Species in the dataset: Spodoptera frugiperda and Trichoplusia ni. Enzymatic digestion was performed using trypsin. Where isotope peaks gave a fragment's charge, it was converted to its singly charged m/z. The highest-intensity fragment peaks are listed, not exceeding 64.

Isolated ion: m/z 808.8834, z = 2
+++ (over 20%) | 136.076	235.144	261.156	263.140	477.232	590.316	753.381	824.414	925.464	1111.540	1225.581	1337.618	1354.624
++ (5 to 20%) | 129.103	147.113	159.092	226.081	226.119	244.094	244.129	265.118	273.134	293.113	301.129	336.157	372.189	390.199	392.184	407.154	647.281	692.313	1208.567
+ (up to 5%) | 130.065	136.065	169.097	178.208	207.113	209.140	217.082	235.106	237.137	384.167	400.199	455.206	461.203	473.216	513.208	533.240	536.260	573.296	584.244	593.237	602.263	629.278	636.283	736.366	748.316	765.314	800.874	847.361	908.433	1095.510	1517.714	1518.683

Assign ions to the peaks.
y1 (147.113), y2 (261.156), y3 (390.199), y4 (477.232), y5 (590.316), y6 (753.381), y7 (824.414), y8 (925.464), y9 (1111.540), y10 (1225.581), y11 (1354.624), y12 (1517.714), b2 (263.140), b3 (392.184), b5 (692.313), y1-H2O (129.103), y2-NH3 (244.129), y3-H2O (372.189), y5-NH3 (573.296), y8-NH3 (908.433), y10-NH3 (1208.567), y11-NH3 (1337.618), b7-NH3 (847.361), a2 (235.144), int AY-CO (207.113), int SE (217.082), int EN-H2O (226.081), int AY (235.106), int EN (244.094), int YE-CO (265.118), int NW-CO (273.134), int YE (293.113), int NW (301.129), int TAY (336.157), int YEN (407.154), int NWTA (473.216), int YENW (593.237), Imm-Y (136.076), Imm-W (159.092)

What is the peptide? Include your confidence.
VYENWTAYLSENK [99%]

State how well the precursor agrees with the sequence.
The theoretical m/z is 808.8832, which gives an error of +0.3 ppm.

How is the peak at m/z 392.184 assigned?
The signal at m/z 392.184 is annotated b3: the first 3 residues (VYE), charge 1+.

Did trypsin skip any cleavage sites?
It has none.